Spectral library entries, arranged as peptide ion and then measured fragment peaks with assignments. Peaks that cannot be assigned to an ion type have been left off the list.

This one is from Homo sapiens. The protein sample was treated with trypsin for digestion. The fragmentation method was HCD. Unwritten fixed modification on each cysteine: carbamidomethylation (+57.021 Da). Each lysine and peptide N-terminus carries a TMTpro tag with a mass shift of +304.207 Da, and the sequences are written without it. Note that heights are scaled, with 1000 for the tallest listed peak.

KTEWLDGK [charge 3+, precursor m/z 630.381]
	1152.620: 285 y7
	922.529: 333 y5
	736.450: 358 y4
	718.441: 315 y4-H2O
	691.401: 401 b6²⁺
	623.367: 611 y3
	577.340: 285 b4²⁺
	508.341: 1000 y2
	484.307: 539 b3²⁺
	451.320: 622 y1
	305.214: 511 tag ion
Match confidence: firm

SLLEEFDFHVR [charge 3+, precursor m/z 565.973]
	1078.491: 149 y8
	1060.490: 73 y8-H2O
	949.448: 245 y7
	876.499: 130 b5
	820.406: 280 y6
	747.457: 335 b4
	673.340: 403 y5
	618.415: 481 b3
	590.419: 80 a3
	558.313: 511 y4
	505.331: 898 b2
	487.321: 132 b2-H2O
	477.335: 167 a2
	411.245: 194 y3
	400.160: 61 internal-DFH
	394.219: 94 y3-NH3
	392.247: 502 b1
	305.215: 180 tag ion
	285.134: 83 internal-FH
	279.661: 76 y4²⁺
	274.187: 148 y2
	206.126: 101 y3²⁺
	175.119: 367 y1
	120.081: 1000 Imm-F
	110.071: 405 Imm-H
Match confidence: firm

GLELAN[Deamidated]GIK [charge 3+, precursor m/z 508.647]
	960.529: 108 b7
	903.508: 69 b6
	788.485: 41 b5
	736.451: 94 y4
	717.445: 333 b4
	699.434: 30 b4-H2O
	689.453: 49 a4
	621.426: 133 y3
	604.362: 1000 b3
	576.366: 73 a3
	564.404: 78 y2
	475.320: 224 b2
	451.320: 931 y1
	447.326: 43 a2
	362.236: 97 b1
	305.215: 53 tag ion
	300.155: 38 internal-LAN[Deamidated]
	187.071: 43 internal-AN[Deamidated]
	185.128: 31 internal-LA
	157.133: 31 internal-LA-CO
Match confidence: firm

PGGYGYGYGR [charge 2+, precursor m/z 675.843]
	956.482: 337 b7
	949.414: 281 y9
	899.460: 207 b6
	892.394: 185 y8
	871.464: 148 a6
	736.396: 509 b5
	679.375: 218 b4
	672.309: 256 y6
	516.312: 174 b3
	452.225: 152 y4
	378.177: 137 y3-NH3
	305.216: 291 tag ion
	215.114: 250 y2-NH3
	175.119: 693 y1
	158.092: 277 y1-NH3
	136.076: 1000 Imm-Y
	112.087: 199 Imm-R-NH3
Match confidence: firm